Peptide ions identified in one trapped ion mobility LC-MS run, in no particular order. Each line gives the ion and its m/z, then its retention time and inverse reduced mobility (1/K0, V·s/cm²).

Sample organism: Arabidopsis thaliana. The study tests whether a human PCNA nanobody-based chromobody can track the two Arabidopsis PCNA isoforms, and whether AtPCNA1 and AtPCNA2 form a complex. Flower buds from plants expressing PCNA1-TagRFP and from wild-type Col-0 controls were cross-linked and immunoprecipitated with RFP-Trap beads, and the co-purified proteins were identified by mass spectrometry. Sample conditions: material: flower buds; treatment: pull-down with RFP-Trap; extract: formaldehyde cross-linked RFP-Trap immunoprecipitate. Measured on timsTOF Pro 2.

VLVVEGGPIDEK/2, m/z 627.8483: 35.7 min, 1/K0 0.923
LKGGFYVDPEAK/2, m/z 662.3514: 28.1 min, 1/K0 0.990
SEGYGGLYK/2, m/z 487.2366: 19.1 min, 1/K0 0.822
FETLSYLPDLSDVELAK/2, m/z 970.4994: 73.9 min, 1/K0 1.176
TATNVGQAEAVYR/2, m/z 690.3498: 18.8 min, 1/K0 0.963
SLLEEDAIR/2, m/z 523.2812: 34.3 min, 1/K0 0.838
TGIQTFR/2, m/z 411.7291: 20.0 min, 1/K0 0.757
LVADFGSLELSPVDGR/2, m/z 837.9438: 65.8 min, 1/K0 1.082
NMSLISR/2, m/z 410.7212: 24.7 min, 1/K0 0.768
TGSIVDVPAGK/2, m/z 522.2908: 24.3 min, 1/K0 0.808
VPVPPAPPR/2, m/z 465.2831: 22.9 min, 1/K0 0.775
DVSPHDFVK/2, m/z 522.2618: 21.9 min, 1/K0 0.859
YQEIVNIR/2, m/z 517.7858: 30.3 min, 1/K0 0.870
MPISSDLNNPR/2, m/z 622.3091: 24.6 min, 1/K0 0.941
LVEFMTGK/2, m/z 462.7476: 34.8 min, 1/K0 0.791
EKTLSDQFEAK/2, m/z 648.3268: 17.8 min, 1/K0 0.942
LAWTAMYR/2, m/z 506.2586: 43.9 min, 1/K0 0.816
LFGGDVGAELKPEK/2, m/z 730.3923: 37.5 min, 1/K0 1.029
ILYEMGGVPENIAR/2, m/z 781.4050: 50.1 min, 1/K0 1.027
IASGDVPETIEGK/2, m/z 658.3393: 24.8 min, 1/K0 0.931
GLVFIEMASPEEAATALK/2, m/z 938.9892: 72.9 min, 1/K0 1.133
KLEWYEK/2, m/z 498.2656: 18.3 min, 1/K0 0.838
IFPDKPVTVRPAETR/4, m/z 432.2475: 24.5 min, 1/K0 0.820
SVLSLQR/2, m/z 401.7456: 25.4 min, 1/K0 0.761
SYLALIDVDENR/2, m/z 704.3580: 58.0 min, 1/K0 0.975
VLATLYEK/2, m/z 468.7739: 27.3 min, 1/K0 0.818
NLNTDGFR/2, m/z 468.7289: 19.8 min, 1/K0 0.808
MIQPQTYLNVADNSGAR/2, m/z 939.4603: 47.7 min, 1/K0 1.097
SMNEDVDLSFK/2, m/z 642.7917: 40.1 min, 1/K0 0.924
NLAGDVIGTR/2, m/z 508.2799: 29.3 min, 1/K0 0.832
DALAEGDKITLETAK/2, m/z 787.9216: 32.7 min, 1/K0 1.083
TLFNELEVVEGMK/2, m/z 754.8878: 70.1 min, 1/K0 1.017
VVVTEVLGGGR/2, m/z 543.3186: 38.6 min, 1/K0 0.846
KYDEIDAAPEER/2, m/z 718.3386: 15.8 min, 1/K0 0.967
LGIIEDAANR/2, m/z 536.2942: 29.7 min, 1/K0 0.842
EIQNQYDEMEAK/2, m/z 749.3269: 18.7 min, 1/K0 1.001
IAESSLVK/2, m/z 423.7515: 18.4 min, 1/K0 0.767
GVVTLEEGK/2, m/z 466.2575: 20.3 min, 1/K0 0.797
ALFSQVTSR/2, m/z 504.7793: 31.0 min, 1/K0 0.824
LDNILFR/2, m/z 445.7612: 47.5 min, 1/K0 0.783
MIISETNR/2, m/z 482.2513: 18.2 min, 1/K0 0.819
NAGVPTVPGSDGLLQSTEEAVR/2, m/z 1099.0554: 59.2 min, 1/K0 1.209
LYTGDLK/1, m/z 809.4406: 19.2 min, 1/K0 1.191
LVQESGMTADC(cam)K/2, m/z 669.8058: 14.7 min, 1/K0 0.937
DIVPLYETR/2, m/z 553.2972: 41.6 min, 1/K0 0.845
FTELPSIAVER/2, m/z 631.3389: 49.3 min, 1/K0 0.937
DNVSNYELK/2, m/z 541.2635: 19.6 min, 1/K0 0.852
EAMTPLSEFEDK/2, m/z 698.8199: 48.7 min, 1/K0 0.974
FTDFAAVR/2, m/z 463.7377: 31.6 min, 1/K0 0.800
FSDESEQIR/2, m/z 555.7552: 15.2 min, 1/K0 0.863
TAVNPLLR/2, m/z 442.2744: 30.7 min, 1/K0 0.796
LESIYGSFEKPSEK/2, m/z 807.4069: 32.9 min, 1/K0 1.088
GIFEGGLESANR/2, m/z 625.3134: 35.5 min, 1/K0 0.913
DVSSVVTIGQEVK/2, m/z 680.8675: 42.4 min, 1/K0 0.942
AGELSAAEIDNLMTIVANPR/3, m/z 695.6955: 76.2 min, 1/K0 0.956
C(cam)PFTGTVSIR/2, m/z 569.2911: 33.9 min, 1/K0 0.885
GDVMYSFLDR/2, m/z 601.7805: 54.5 min, 1/K0 0.889
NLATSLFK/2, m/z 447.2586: 47.3 min, 1/K0 0.799
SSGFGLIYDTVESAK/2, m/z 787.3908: 64.4 min, 1/K0 1.076
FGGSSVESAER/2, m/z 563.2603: 14.1 min, 1/K0 0.849
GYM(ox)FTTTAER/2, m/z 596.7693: 20.9 min, 1/K0 0.890
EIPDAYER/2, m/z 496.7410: 17.4 min, 1/K0 0.826
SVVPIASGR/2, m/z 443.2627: 22.2 min, 1/K0 0.767
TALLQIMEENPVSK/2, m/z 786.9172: 64.9 min, 1/K0 1.045